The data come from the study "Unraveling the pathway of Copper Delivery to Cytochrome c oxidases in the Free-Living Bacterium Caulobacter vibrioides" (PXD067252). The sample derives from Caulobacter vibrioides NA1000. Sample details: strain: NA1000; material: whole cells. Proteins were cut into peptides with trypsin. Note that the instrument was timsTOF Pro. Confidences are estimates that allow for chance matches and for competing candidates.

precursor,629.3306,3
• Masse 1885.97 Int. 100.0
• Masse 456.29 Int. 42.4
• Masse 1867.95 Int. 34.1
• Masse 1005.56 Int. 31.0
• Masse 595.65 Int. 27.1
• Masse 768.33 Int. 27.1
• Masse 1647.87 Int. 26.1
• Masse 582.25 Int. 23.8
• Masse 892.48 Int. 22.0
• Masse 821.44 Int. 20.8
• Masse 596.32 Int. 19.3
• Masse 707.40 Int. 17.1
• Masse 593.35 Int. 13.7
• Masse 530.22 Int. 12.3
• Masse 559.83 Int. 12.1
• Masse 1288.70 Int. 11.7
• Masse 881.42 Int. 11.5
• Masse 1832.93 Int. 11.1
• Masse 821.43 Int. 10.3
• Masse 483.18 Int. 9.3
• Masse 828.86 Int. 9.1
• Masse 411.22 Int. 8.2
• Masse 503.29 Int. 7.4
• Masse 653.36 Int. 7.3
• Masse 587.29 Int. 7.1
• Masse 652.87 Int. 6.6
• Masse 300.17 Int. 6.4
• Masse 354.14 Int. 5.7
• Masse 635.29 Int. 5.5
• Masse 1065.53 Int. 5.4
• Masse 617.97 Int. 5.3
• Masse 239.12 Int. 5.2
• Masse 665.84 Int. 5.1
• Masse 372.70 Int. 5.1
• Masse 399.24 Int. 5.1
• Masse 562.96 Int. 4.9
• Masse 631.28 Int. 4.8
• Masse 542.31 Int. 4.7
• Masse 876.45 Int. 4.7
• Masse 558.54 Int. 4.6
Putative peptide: THDEVWILANNHPIAR
How sure: secure, 99%
Monoisotopic mass: 1884.9595 Da; Explained intensity: 74%; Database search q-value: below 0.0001; Neutral mass: 1884.970 Da; Residues the ladder does not order: P13-R16
Peak annotations:
• Masse 1885.97 Int. 100.0 prec
• Masse 456.29 Int. 42.4 y4
• Masse 1867.95 Int. 34.1 ?
• Masse 1005.56 Int. 31.0 y9
• Masse 595.65 Int. 27.1 y15+++
• Masse 768.33 Int. 27.1 b6
• Masse 1647.87 Int. 26.1 y14
• Masse 582.25 Int. 23.8 b5
• Masse 892.48 Int. 22.0 y8
• Masse 821.44 Int. 20.8 y7
• Masse 596.32 Int. 19.3 ?
• Masse 707.40 Int. 17.1 y6
• Masse 593.35 Int. 13.7 y5
• Masse 530.22 Int. 12.3 internal DEVW
• Masse 559.83 Int. 12.1 y10++
• Masse 1288.70 Int. 11.7 ?
• Masse 881.42 Int. 11.5 b7
• Masse 1832.93 Int. 11.1 ?
• Masse 821.43 Int. 10.3 ?
• Masse 483.18 Int. 9.3 b4
• Masse 828.86 Int. 9.1 ?
• Masse 411.22 Int. 8.2 y7++
• Masse 503.29 Int. 7.4 y9++
• Masse 653.36 Int. 7.3 ?
• Masse 587.29 Int. 7.1 ?
• Masse 652.87 Int. 6.6 y11++
• Masse 300.17 Int. 6.4 internal WI
• Masse 354.14 Int. 5.7 b3
• Masse 635.29 Int. 5.5 ?
• Masse 1065.53 Int. 5.4 b9
• Masse 617.97 Int. 5.3 ?
• Masse 239.12 Int. 5.2 b2
• Masse 665.84 Int. 5.1 ?
• Masse 372.70 Int. 5.1 ?
• Masse 399.24 Int. 5.1 internal VWI
• Masse 562.96 Int. 4.9 ?
• Masse 631.28 Int. 4.8 ?
• Masse 542.31 Int. 4.7 ?
• Masse 876.45 Int. 4.7 ?
• Masse 558.54 Int. 4.6 ?